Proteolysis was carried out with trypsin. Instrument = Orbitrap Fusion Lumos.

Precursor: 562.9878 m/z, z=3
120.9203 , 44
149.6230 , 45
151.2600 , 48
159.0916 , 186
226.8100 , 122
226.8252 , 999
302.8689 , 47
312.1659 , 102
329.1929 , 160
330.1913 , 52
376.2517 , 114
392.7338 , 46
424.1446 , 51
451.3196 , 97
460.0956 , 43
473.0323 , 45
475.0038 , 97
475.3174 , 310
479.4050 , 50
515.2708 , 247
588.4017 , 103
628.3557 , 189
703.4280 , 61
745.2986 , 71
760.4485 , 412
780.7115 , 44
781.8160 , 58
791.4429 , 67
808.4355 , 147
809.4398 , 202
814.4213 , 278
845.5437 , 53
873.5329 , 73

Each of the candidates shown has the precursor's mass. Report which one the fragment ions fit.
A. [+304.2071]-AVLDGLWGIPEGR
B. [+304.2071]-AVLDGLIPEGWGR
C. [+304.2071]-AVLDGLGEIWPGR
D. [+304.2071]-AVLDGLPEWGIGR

C = [+304.2071]-AVLDGLGEIWPGR. Counting the matched b and y ions gives 7 for A, 7 for B, 10 for C and 7 for D.

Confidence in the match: 99%
Matched peaks: 329.19: y3, 515.27: y4, 628.36: y5, 814.42: y7, 376.25: b1, 475.32: b2, 588.40: b3, 703.43: b4, 760.45: b5, 873.53: b6, 312.17: y3-NH3, 845.54: a6, 159.09: imm(W)